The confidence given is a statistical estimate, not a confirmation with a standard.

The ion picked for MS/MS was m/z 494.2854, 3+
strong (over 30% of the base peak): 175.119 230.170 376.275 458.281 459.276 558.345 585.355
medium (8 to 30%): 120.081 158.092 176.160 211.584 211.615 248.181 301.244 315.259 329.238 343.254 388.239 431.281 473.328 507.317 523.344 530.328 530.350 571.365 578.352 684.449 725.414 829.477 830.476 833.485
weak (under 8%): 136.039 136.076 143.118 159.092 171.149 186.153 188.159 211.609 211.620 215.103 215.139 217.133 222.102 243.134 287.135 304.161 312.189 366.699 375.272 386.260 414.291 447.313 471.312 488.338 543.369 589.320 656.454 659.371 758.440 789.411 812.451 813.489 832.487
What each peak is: 376.275 is y(1) +K(tmt); 523.344 is y(2) +F; 388.239 is b(2) +(tmt)-GT; 459.276 is b(3) +A; 558.345 is b(4) +V; 589.320 is y(9)-NH3 2+; 431.281 is a(3); 530.350 is a(4); 120.081 is F immonium; 230.170 is cleaved tag
Possible sequences:
1) (tmt)-GTAVVN(deam)GEFK(tmt), fairly high
Modified residues: a TMT 6/10/11-plex tag on the N-terminus, deamidation on N6 and a TMT 6/10/11-plex tag on K10; Error: +0.3 ppm; Matched intensity: 36%; Cleavages seen: 5 of 9; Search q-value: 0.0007; Measured neutral mass: 1479.834 Da; Order not fixed by the main ion series: G1-T2, V5-E8
Likely interfering peptide: (tmt)-IAGNM(ox)GLAMK(tmt) [z=3] - 414.291 is b(2); 471.312 is b(3); 507.317 is y(2); 578.352 is y(3); 585.355 is b(4); 789.411 is b(6)

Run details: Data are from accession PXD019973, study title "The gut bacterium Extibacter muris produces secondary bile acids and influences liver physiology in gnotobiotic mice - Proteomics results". organism=Mus musculus. Experimental condition: material: liver. Proteolysis: trypsin. Tandem mass spectra were obtained on Q Exactive HF.